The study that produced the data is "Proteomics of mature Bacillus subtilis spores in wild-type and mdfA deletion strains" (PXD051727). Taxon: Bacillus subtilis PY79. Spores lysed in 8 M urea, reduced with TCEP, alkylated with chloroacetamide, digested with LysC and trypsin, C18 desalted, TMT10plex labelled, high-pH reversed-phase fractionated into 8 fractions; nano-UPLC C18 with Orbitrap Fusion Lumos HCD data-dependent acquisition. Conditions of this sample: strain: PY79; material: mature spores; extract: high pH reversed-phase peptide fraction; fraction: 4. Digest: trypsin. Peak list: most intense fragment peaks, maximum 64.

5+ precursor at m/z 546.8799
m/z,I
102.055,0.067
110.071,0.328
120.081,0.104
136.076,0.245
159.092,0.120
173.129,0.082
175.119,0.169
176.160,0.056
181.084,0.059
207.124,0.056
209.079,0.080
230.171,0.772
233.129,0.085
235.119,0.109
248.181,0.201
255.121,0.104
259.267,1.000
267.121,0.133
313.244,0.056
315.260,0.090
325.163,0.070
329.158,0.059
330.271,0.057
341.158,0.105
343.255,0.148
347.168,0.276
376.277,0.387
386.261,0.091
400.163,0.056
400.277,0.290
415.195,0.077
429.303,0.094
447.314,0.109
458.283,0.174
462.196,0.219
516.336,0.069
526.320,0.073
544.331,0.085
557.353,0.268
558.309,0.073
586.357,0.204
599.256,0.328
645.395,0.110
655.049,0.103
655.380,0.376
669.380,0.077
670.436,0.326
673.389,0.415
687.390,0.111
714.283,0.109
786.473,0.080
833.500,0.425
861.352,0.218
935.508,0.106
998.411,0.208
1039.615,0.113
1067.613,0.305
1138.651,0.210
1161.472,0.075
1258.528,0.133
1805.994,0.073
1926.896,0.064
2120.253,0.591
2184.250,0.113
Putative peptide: [TMT6plex]-LGWSLEEAK[TMT6plex]PYHFDHN[Deamidated]GDR (confidence 99%)
Calculated monoisotopic mass: 2729.3604 Da
Matched intensity: 46%
Cleavages seen: 14 of 18
Source protein: Sulfite reductase [NADPH] hemoprotein beta-component (cysI, O32213)
Protein positions: 327-345
Measured neutral mass: 2729.363 Da
Matched peaks: y1 175.119 | y3 347.168 | y4 462.196 | y5 599.256 | y6 714.283 | y7 861.352 | y8 998.411 | y9 1161.472 | y10 1258.528 | b1 343.255 | b2 400.277 | b3 586.357 | b4 673.389 | b5 786.473 | y3-H2O 329.158 | y14-H2O 1926.896 | b4-H2O 655.380 | a1 315.260 | a4 645.395 | int. HFD 400.163 | int. EEAK[TMT6plex] 687.390 | Imm-E 102.055 | Imm-H 110.071 | Imm-F 120.081 | Imm-Y 136.076 | Imm-W 159.092 | whole tag 230.171